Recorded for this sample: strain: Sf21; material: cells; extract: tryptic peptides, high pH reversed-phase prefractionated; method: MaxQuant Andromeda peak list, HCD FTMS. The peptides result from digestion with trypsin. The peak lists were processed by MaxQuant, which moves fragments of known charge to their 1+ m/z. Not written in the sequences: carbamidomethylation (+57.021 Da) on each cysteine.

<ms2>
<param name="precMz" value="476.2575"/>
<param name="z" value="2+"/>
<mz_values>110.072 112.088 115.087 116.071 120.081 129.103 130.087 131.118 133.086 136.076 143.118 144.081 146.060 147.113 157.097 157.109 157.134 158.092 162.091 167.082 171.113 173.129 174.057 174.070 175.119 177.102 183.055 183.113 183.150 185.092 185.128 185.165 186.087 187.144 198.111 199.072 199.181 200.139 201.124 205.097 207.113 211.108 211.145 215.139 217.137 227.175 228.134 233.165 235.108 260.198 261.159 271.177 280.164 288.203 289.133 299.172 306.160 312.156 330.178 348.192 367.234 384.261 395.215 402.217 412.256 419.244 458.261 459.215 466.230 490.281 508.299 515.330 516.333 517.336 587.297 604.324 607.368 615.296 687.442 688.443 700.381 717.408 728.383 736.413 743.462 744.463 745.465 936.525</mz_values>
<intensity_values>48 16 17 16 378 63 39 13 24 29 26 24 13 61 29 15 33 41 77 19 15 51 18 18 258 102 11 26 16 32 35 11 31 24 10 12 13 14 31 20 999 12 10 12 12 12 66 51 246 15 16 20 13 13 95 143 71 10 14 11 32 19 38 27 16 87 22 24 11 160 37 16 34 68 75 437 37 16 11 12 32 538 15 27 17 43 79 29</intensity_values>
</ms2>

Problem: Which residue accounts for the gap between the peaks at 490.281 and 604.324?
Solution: Between the peaks lies a gap of 114.043, matching asparagine (N), for which the residue mass is 114.043.

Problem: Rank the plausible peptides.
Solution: SFLNAIMR, secure

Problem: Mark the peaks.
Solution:
  112.088 imm R-17
  120.081 imm F
  157.109 y1-18
  157.134 AI-28 internal
  158.092 y1-17
  175.119 y1
  185.128 AI internal
  186.087 NA internal
  200.139 LN-28 internal
  207.113 a2
  228.134 LN internal
  233.165 FL-28 internal
  235.108 b2
  261.159 FL internal
  289.133 y2-17
  299.172 LNA internal
  306.160 y2
  330.178 b3-18
  348.192 b3
  402.217 y3-17
  412.256 LNAI internal
  419.244 y3
  490.281 y4
  587.297 y5-17
  604.324 y5
  700.381 y6-17
  717.408 y6

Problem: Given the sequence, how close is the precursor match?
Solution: Theory gives m/z 476.2577; the error is then -0.3 ppm.

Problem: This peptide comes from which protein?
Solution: Chromodomain-helicase-DNA-binding protein Mi-2 homolog isoform X1 (LOC118266664, A0A2H1WZF7, Spodoptera frugiperda), residues 1424 to 1431 (other genes whose proteins hold it: 1).

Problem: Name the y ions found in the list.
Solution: y1, y2, y3, y4, y5 and y6.

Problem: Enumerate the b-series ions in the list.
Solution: b2 and b3.